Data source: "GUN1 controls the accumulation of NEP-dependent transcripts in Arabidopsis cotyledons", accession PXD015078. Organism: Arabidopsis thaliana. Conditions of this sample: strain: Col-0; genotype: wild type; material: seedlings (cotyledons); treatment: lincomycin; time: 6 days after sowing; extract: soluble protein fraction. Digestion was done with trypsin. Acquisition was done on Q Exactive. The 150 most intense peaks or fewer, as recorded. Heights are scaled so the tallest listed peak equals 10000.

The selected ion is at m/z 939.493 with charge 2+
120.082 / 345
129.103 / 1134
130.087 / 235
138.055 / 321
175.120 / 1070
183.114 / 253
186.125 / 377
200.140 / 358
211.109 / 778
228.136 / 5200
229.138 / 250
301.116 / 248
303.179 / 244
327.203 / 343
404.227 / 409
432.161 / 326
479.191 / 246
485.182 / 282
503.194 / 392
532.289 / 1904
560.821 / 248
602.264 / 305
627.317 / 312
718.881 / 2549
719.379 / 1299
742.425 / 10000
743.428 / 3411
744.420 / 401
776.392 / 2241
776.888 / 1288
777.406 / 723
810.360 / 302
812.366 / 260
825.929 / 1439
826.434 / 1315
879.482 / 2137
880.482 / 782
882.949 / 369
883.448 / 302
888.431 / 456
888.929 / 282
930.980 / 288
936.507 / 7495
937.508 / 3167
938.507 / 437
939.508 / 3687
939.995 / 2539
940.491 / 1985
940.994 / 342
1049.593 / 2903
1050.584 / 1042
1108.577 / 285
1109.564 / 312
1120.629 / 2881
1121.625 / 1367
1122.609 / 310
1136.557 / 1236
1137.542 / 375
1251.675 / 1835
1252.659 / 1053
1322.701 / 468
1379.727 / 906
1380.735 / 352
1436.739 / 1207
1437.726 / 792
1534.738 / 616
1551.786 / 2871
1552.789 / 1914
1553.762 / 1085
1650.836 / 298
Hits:
* INVN(deam)GGAMAIGHPLGATGAR (99%)
Modifications: deamidation on N4
Matched intensity: 77%
Protein's organism: Arabidopsis thaliana
Neutral mass: 1876.971 Da
Ion assignments:
y1 175.120
a2 200.140
b2-NH3 211.109
b2 228.136
b2 iso1 229.138
int. N(deam)GGA 301.116
y3 303.179
b3 327.203
y4 404.227
y6 532.289
y12^2 560.821
b7 627.317
y16^2 718.881
y16^2 iso1 719.379
y8 742.425
y8 iso1 743.428
y17^2 776.392
y17^2 iso1 776.888
b9-NH3 812.366
y18^2 825.929
y18^2 iso1 826.434
y9 879.482
y9 iso1 880.482
y19^2 882.949
y19^2 iso1 883.448
p-NH3^2 930.980
y10 936.507
y10 iso1 937.508
y10 iso2 938.507
y11 1049.593
y12 1120.629
y12 iso1 1121.625
b12 1136.557
y13 1251.675
y14 1322.701
y15 1379.727
y15 iso1 1380.735
y16 1436.739
y17-NH3 1534.738
y17 1551.786
y17 iso1 1552.789
y18 1650.836